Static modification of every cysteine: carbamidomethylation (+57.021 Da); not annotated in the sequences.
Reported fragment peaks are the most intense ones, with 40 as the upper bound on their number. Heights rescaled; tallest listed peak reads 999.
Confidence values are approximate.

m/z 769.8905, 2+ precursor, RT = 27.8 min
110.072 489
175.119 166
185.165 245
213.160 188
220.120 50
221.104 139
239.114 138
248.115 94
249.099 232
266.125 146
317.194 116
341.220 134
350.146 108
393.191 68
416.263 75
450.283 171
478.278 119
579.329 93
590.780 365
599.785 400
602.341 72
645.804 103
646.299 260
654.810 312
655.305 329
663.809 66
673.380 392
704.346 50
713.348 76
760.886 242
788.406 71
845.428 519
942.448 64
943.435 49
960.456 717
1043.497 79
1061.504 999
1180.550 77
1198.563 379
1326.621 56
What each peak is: imm. H 110.072, y1 175.119, a2 185.165, b2 213.160, internal HT-H2O 221.104, internal HT 239.114, internal QH 266.125, y3 317.194, b3 341.220, y4 416.263, a4 450.283, b4 478.278, b5 579.329, y11-H2O++ 590.780, y11++ 599.785, y5 602.341, y12-H2O++ 654.810, y12-NH3++ 655.305, y12++ 663.809, y6 673.380, y13-H2O++ 704.346, y13++ 713.348, precursor-H2O++ 760.886, y7 788.406, y8 845.428, y9-H2O 942.448, y9-NH3 943.435, y9 960.456, y10-H2O 1043.497, y10 1061.504, y11-H2O 1180.550, y11 1198.563, y12 1326.621
Top hit: IVQHTN[Deamidated]GDAWVAAR
Confidence in the match: 0.99
Also possible: none close
Matched intensity: 89%; Cleavages seen: 12 of 13; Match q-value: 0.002; Neutral mass: 1537.766 Da; Order not fixed by the main ion series: none

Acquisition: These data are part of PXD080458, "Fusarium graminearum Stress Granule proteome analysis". Sample organism: Fusarium graminearum. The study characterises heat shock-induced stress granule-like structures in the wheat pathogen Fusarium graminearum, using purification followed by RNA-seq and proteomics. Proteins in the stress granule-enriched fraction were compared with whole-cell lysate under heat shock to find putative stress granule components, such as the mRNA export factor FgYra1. Conditions of this sample: extract: stress granule-enriched fraction. Protease: trypsin. Source instrument: Q Exactive.